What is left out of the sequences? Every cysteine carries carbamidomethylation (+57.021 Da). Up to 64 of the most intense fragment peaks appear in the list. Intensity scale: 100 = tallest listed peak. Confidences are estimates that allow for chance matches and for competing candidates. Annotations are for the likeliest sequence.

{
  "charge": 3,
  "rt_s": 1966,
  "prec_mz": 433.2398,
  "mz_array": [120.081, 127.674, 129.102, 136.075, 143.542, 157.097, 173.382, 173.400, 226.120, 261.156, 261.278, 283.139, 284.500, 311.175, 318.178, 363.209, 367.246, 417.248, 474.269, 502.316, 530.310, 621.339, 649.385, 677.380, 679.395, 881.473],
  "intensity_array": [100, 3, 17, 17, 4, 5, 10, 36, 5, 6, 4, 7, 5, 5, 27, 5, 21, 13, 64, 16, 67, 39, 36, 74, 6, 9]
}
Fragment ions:
| m/z | ion |
|---|---|
| 261.156 | y2 +NK |
| 318.178 | y3 +G |
| 417.248 | y4 +V |
| 474.269 | y5 +G |
| 621.339 | y6 +F |
| 311.175 | y6(2+) |
| 367.246 | b3 +RPL |
| 530.310 | b4 +Y |
| 677.380 | b5 +F |
| 881.473 | b7 +FG |
| 129.102 | y1-H2O |
| 502.316 | a4 |
| 649.385 | a5 |
| 157.097 | internal-GV |
| 120.081 | immonium F |
| 136.075 | immonium Y |
Proposed sequence: RPLYFFGVGNK
Reliability: 99%
Modifications: none
Elemental formula: C63H92N16O14
Precursor error: -0.2 ppm
Bond coverage: 7 of 10
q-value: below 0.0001
Protein: Periplasmic oligopeptide-binding protein (oppA, A0A0D8FXN5)
Protein's organism: Ferrimicrobium acidiphilum
Precursor neutral mass: 1296.698 Da
Termini: one end was not made by the enzyme
Stretches of unproven order: R1-L3, N10-K11

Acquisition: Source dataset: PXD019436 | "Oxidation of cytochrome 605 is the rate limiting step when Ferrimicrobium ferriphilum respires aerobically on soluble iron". Source species: Ferrimicrobium acidiphilum DSM 19497. Experimental condition: run type: fraction series; strain: DSM 19497; material: cells; fraction: basic reverse phase fraction 05. Digest: trypsin. Instrument used: Orbitrap Fusion. Fragmentation used: HCD.